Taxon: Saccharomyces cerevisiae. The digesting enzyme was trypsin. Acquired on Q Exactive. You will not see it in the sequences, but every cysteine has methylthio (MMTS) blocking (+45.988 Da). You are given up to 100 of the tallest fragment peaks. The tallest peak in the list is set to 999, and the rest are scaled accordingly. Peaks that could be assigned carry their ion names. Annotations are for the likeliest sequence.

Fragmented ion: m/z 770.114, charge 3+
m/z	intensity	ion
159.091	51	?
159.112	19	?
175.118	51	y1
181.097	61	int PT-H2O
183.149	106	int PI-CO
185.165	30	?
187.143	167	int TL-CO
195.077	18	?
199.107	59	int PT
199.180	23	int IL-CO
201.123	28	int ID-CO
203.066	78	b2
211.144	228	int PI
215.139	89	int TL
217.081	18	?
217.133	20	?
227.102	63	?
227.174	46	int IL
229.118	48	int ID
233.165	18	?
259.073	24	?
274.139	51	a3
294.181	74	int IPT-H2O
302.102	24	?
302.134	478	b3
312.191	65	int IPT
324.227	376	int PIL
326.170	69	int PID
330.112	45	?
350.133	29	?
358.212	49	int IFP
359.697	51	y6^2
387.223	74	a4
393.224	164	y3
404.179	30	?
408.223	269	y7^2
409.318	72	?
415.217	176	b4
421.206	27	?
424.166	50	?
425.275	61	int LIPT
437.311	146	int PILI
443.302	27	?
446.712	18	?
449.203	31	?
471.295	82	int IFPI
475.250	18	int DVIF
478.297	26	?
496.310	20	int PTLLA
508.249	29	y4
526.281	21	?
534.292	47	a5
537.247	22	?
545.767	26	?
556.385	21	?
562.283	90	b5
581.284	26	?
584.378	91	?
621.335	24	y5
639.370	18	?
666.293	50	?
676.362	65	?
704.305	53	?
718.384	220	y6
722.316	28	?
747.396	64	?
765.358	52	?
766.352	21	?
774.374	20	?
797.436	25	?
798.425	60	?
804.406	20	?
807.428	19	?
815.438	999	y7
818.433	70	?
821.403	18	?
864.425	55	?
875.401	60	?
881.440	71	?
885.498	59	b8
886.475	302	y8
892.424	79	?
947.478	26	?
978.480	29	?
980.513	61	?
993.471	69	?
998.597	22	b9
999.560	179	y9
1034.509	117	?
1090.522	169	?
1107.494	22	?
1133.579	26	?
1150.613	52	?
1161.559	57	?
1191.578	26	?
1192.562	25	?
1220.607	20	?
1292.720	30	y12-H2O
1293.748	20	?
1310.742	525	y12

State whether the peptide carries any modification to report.
No.

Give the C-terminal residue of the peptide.
Arginine (R).

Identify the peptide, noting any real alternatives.
SDVIFPILIPTLLAPPIDAFR - almost certain
Apparently also in the isolation window: EM(+15.99)AFNLLGLLTPEVVELCQK, 3+, precursor 770.39. Ions: 424.166 [y3], 537.247 [y4], 666.293 [y5], 722.316 [b6], 765.358 [y6], 864.425 [y7], 892.424 [b8], 993.471 [y8], 1090.522 [y9], 1191.578 [y10]